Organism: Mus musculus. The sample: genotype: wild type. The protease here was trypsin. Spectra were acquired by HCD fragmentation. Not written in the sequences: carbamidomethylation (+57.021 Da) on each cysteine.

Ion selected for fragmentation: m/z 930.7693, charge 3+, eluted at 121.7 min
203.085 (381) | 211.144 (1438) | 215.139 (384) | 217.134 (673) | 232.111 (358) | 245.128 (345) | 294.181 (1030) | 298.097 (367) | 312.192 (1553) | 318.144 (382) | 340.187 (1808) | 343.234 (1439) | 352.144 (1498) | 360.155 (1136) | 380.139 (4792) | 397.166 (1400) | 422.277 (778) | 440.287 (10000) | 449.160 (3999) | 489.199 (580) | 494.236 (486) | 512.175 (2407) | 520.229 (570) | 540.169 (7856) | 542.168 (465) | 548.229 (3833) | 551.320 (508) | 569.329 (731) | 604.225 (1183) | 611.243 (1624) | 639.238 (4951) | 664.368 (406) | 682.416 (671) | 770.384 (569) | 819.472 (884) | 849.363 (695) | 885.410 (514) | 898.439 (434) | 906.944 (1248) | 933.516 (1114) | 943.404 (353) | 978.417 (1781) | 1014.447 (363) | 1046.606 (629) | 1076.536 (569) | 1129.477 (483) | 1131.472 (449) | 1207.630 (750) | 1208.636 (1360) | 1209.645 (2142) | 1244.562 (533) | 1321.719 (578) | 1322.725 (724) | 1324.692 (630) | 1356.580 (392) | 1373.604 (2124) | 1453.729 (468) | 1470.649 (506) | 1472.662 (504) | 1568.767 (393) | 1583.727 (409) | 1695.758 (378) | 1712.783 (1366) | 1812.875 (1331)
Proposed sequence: not identified